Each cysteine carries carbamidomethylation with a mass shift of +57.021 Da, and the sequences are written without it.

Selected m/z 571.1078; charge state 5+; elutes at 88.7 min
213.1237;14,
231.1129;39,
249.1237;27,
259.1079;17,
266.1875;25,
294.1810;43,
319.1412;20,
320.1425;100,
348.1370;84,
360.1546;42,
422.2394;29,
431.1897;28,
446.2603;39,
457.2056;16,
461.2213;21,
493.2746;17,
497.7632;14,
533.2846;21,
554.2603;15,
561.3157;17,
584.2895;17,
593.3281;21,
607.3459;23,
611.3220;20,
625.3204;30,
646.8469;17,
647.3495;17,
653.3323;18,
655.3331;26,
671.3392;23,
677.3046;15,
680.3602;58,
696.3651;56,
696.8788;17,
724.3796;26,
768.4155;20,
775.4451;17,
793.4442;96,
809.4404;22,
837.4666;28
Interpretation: unidentified
Measured neutral mass: 2850.503 Da

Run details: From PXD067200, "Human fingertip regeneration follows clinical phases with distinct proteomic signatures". Taxon: Homo sapiens. Human fingertip amputations were treated with a silicone finger cap with a reservoir from which wound fluid was collected at regular intervals during regeneration. Wound fluid proteomes were profiled by gel-based LC-MS/MS to characterize four clinically defined regeneration phases (coagulation, hypergranulation, proliferation, epithelialization). Each wound fluid sample was separated on a gel and cut into several regions that were measured separately. Wound fluid proteins separated by gel; gel regions excised, reduced, alkylated, in-gel trypsin digested; retention time peptide standards spiked; nano-LC with trap column, 90 min gradient; Q Exactive HF data-dependent acquisition, label-free. Recorded for this sample: material: wound fluid; clinical group: fingertip amputation wound; treatment: silicone finger cap. Digestion enzyme: trypsin. The peptides were measured on Q Exactive HF.